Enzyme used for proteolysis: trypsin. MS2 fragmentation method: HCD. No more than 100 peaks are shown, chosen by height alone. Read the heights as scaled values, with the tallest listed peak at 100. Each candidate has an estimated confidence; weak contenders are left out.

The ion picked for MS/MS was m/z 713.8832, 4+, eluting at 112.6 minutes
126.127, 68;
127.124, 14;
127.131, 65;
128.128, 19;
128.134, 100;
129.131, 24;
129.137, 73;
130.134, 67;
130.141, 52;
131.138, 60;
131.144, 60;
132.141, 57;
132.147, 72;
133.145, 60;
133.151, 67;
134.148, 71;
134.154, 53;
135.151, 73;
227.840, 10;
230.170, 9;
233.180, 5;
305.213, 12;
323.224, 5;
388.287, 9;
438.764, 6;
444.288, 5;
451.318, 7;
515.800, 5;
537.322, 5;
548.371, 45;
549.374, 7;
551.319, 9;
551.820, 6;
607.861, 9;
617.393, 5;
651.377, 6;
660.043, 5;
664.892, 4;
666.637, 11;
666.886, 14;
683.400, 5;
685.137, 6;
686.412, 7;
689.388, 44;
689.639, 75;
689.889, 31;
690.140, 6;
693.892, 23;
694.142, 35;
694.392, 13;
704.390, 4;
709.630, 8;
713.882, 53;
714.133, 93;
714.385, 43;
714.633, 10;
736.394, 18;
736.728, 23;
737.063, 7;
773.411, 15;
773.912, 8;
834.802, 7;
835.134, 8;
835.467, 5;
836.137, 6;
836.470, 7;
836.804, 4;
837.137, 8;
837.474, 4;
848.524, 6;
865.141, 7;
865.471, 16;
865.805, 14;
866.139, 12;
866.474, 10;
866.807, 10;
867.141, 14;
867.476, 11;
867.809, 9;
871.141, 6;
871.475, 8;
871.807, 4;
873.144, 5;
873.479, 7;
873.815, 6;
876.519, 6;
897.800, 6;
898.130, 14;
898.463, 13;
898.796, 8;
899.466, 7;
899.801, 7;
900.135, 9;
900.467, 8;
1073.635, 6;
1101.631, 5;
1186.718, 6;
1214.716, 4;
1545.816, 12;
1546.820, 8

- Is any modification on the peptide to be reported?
  Yes, the peptide bears a TMTpro tag on the N-terminus, a TMTpro tag on K13, carbamidomethylation on C14, phosphorylation on S15 and a TMTpro tag on K17.

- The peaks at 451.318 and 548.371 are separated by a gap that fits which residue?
  The difference is 97.053, which corresponds to proline (P), residue mass 97.053.

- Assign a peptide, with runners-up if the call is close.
  1. (tmtpro)-RIQSSPGALSEDK(tmtpro)C(cam)S(ph)PK(tmtpro) (almost certain)

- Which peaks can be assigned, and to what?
  y1	451.318
y2	548.371
b5	876.519
b5²⁺	438.764
b7²⁺	515.800
b8	1101.631
b8²⁺	551.319
b9	1214.716
b9²⁺	607.861
b10²⁺	651.377
b12	1545.816
b12²⁺	773.411
b13³⁺	660.043
y3-H3PO4	617.393
a5	848.524
a8	1073.635
a9	1186.718
parent-H3PO4⁴⁺	689.388
parent-NH3⁴⁺	709.630
parent⁴⁺	713.882
intact tag	305.213
tag reporter	126.127
tag reporter	127.124
tag reporter	127.131
tag reporter	128.128
tag reporter	128.134
tag reporter	129.131
tag reporter	129.137
tag reporter	130.134
tag reporter	130.141
tag reporter	131.138
tag reporter	131.144
tag reporter	132.141
tag reporter	132.147
tag reporter	133.145
tag reporter	133.151
tag reporter	134.148
tag reporter	134.154
tag reporter	135.151
y2 M+1	549.374
b8²⁺ M+1	551.820
parent-H3PO4⁴⁺ M+1	689.639
parent-H3PO4⁴⁺ M+2	689.889
parent-H3PO4⁴⁺ M+3	690.140
parent⁴⁺ M+1	714.133
parent⁴⁺ M+2	714.385
parent⁴⁺ M+3	714.633
b12²⁺ M+1	773.912
b12 M+1	1546.820